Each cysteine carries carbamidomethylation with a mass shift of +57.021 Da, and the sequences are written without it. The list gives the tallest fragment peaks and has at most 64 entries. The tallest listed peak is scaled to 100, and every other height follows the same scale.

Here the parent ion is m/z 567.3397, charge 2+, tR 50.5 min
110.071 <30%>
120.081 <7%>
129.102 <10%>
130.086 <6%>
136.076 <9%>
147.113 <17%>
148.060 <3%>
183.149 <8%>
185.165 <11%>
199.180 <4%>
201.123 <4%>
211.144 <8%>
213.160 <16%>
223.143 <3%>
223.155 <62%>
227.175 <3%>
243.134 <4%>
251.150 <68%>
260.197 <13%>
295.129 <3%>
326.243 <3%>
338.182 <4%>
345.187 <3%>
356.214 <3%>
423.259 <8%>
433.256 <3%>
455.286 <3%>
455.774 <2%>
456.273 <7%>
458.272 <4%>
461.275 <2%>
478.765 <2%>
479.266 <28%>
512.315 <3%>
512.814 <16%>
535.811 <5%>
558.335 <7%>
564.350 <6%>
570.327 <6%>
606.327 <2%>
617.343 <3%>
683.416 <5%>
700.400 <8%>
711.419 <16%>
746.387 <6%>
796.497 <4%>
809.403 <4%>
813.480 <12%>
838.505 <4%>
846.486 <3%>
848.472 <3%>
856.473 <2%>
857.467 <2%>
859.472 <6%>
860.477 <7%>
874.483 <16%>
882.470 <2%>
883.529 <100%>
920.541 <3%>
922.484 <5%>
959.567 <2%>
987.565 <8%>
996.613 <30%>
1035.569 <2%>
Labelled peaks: 147.113: y1; 260.197: y2; 423.259: y3; 570.327: y4; 683.416: y5; 796.497: y6; 883.529: y7; 996.613: y8; 251.150: b2; 338.182: b3; 564.350: b5; 711.419: b6; 356.214: b6(2+); 874.483: b7; 987.565: b8; 129.102: y1-H2O; 130.086: y1-NH3; 433.256: b4-H2O; 856.473: b7-H2O; 223.155: a2; 846.486: a7; 959.567: a8; 558.335: p-H2O(2+); 199.180: int IL-CO; 201.123: int IS; 227.175: int IL; 461.275: int SILF; 110.071: immonium H; 120.081: immonium F; 136.076: immonium Y
Possible peptides:
1. HISILFYLK [high]
Elemental formula: C57H88N12O12; Share of listed intensity explained: 69%; Cleavages seen: 8 of 8

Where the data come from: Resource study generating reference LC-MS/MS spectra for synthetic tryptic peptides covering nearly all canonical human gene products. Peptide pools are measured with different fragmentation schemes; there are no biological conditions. Sample details: run type: standard. Peptides were fragmented with HCD. Material: synthetic peptides.